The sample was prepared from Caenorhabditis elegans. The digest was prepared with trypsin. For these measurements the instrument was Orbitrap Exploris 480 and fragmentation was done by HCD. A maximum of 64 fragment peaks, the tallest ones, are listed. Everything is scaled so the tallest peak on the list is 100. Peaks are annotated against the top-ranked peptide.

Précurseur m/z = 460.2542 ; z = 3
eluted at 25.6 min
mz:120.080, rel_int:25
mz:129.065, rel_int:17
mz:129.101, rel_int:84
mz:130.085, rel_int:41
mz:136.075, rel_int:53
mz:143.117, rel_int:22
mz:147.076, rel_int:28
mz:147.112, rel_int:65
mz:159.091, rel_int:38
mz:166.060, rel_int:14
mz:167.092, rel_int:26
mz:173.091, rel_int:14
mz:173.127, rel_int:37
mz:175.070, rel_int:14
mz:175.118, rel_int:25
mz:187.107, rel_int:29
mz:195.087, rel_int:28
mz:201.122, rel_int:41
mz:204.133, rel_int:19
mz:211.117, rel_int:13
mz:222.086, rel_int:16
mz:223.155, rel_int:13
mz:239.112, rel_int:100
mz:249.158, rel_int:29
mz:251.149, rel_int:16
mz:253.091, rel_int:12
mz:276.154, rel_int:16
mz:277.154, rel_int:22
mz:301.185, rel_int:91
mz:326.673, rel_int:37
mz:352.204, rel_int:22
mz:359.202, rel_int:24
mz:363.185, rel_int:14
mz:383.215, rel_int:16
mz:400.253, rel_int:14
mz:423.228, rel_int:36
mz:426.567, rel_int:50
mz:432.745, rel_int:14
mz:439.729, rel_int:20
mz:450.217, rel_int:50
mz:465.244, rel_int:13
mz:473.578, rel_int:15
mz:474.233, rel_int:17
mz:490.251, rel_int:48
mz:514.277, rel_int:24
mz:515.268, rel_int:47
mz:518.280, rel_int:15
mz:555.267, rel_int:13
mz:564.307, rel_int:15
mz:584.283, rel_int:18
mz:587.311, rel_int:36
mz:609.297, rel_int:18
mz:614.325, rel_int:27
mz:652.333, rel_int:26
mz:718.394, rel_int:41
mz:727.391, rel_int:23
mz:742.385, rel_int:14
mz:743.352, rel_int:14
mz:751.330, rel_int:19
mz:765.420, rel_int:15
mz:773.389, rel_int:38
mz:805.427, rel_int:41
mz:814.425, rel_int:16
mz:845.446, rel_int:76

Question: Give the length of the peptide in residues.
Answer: 12 residues.

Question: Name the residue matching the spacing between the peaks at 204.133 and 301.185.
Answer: The gap is 97.052, which matches proline (P), residue mass 97.053.

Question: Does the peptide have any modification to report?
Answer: No.

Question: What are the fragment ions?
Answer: y1 147.112; y2 204.133; y3 301.185; y4 400.253; y6 652.333; y6^2 326.673; y7 765.420; y7^2 383.215; y9^2 514.277; y11^3 426.567; b2 239.112; b5 614.325; b8^2 490.251; y1-H2O 129.101; y1-NH3 130.085; y2-NH3 187.107; a2 211.117; int. VLHD 465.244; immonium Y 136.075

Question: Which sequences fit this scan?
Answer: {"THIYVLHDVPGK": "99%"}